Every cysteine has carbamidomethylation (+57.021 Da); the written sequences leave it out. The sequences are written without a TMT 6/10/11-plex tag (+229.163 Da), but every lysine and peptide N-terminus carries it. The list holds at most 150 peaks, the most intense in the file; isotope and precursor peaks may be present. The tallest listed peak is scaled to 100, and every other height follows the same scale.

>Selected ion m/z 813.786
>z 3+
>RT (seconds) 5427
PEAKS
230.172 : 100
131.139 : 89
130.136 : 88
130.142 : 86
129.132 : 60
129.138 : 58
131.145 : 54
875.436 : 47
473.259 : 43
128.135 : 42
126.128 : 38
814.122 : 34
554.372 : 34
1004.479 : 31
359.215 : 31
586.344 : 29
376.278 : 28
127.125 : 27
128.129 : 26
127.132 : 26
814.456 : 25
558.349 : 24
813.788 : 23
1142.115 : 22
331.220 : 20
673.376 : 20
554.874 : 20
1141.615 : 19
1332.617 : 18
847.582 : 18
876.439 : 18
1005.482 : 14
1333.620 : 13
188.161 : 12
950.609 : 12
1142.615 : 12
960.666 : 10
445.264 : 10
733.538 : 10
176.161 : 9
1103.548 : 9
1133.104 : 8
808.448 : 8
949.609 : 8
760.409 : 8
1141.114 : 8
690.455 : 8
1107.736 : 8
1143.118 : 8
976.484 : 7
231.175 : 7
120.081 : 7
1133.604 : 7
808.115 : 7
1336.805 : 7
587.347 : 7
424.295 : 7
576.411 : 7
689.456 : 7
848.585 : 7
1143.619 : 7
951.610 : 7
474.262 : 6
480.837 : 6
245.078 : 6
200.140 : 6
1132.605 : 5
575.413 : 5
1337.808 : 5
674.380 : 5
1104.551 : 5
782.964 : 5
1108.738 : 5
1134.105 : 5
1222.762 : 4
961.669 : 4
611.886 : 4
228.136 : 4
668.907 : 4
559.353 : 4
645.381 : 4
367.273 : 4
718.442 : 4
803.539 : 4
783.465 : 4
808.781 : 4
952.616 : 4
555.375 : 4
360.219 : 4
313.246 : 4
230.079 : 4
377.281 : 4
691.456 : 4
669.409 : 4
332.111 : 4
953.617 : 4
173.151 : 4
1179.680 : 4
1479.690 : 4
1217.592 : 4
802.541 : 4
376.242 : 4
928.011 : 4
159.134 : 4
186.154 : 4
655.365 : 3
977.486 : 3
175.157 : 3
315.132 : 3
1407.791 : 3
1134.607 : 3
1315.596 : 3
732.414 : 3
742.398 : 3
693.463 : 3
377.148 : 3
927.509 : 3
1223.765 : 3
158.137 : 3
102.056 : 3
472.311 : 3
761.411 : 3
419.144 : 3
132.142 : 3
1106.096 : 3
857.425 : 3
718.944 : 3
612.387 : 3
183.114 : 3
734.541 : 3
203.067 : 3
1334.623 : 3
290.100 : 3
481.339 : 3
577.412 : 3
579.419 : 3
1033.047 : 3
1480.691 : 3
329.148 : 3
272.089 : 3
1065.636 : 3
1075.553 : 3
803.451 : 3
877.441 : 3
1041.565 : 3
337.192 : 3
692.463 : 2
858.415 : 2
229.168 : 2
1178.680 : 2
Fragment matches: 376.278 y1; 733.538 y2; 367.273 y2²⁺; 847.582 y3; 424.295 y3²⁺; 960.666 y4; 480.837 y4²⁺; 1107.736 y5; 554.372 y5²⁺; 1222.762 y6; 611.886 y6²⁺; 1336.805 y7; 668.907 y7²⁺; 718.442 y8²⁺; 782.964 y9²⁺; 927.509 y12²⁺; 359.215 b1; 473.259 b2; 586.344 b3; 673.376 b4; 760.409 b5; 875.436 b6; 1004.479 b7; 1103.548 b8; 1217.592 b9; 1332.617 b10; 1479.690 b11; 655.365 b4-H2O; 742.398 b5-H2O; 857.425 b6-H2O; 858.415 b6-NH3; 1315.596 b10-NH3; 331.220 a1; 445.264 a2; 558.349 a3; 645.381 a4; 732.414 a5; 976.484 a7; 1075.553 a8; 808.115 precursor-NH3³⁺; 813.788 precursor³⁺; 200.140 internal NL-CO; 203.067 internal SD; 228.136 internal NL; 230.079 internal ND; 245.078 internal DE; 272.089 internal SSD-H2O; 290.100 internal SSD; 329.148 internal VND; 332.111 internal SDE; 377.148 internal NDF; 419.144 internal SSDE; 472.311 internal NK; 102.056 immonium E; 120.081 immonium F; 230.172 whole tag; 126.128 tag reporter; 127.125 tag reporter; 127.132 tag reporter; 128.129 tag reporter; 128.135 tag reporter; 129.132 tag reporter; 129.138 tag reporter; 130.136 tag reporter; 130.142 tag reporter; 131.139 tag reporter; 131.145 tag reporter; 132.142 tag reporter 13C; 231.175 whole tag 13C; 360.219 b1 13C; 377.281 y1 13C; 474.262 b2 13C; 481.339 y4²⁺ 13C; 554.874 y5²⁺ 13C; 555.375 y5²⁺ 13C2; 559.353 a3 13C; 587.347 b3 13C; 612.387 y6²⁺ 13C; 669.409 y7²⁺ 13C; 674.380 b4 13C; 718.944 y8²⁺ 13C; 734.541 y2 13C; 761.411 b5 13C; 783.465 y9²⁺ 13C; 808.448 precursor-NH3³⁺ 13C; 808.781 precursor-NH3³⁺ 13C2; 814.122 precursor³⁺ 13C; 814.456 precursor³⁺ 13C2; 848.585 y3 13C; 876.439 b6 13C; 877.441 b6 13C2; 928.011 y12²⁺ 13C; 961.669 y4 13C; 977.486 a7 13C; 1005.482 b7 13C; 1104.551 b8 13C; 1108.738 y5 13C; 1223.765 y6 13C; 1333.620 b10 13C; 1334.623 b10 13C2; 1337.808 y7 13C; 1480.691 b11 13C
Best candidate: ENLSSDEVNDFLNKK (secure)
Monoisotopic mass: 2438.3262 Da | Organism: Desulfitobacterium hafniense | Precursor neutral mass: 2438.336 Da | Residues whose order the peaks leave open: none

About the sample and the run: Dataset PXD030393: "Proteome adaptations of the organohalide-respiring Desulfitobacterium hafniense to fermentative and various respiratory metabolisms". The sample was sourced from Desulfitobacterium hafniense DCB-2. Cell pellets sonicated, SDS-solubilised, FASP digestion with Lys-C/trypsin, TMT10plex labelling, pooled, OFF-Gel fractionation into 12 fractions; nano RP C18 LC on Orbitrap Fusion Lumos, top-speed DDA with HCD. Conditions of this sample: strain: DCB-2; material: cells; extract: OFF-Gel peptide fraction; fraction: 01. Cleaved with trypsin. Measured on Orbitrap Fusion Lumos (HCD).